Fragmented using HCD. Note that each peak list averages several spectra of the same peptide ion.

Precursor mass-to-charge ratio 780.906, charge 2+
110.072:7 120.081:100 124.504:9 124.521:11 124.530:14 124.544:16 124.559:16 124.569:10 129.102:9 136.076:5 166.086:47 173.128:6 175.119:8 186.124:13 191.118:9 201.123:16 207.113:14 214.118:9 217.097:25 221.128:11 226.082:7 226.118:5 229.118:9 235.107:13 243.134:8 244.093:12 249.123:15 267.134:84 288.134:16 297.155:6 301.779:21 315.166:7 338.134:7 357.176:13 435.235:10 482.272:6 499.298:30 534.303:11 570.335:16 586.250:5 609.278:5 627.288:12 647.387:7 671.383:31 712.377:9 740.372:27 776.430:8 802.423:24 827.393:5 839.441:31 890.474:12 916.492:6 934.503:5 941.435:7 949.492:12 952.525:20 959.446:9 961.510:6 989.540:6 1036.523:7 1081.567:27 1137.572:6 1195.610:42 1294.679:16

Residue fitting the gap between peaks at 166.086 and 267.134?
Measured gap 101.048 versus residue mass 101.048: a match to threonine (T).

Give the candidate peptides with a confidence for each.
FSAPSHIVLENVTF (99%)

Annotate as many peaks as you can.
immonium H: 110.072
immonium F: 120.081
y1+: 166.086
VT-CO internal: 173.128
NV-CO internal: 186.124
VT internal: 201.123
a2+: 207.113
NV internal: 214.118
b2-H2O+: 217.097
EN-H2O internal: 226.082
b2+: 235.107
LE internal: 243.134
EN internal: 244.093
y2-H2O+: 249.123
y2+: 267.134
b3-H2O+: 288.134
NVT-H2O internal: 297.155
NVT internal: 315.166
LEN internal: 357.176
PSHI internal: 435.235
PSHIV internal: 534.303
b6+: 627.288
PSHIVL internal: 647.387
a7+: 712.377
b7+: 740.372
b8+: 839.441
b9+: 952.525
b10+: 1081.567
b11+: 1195.610
b12+: 1294.679

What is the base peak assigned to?
mz=120.081; ion=immonium F; description=the immonium ion of phenylalanine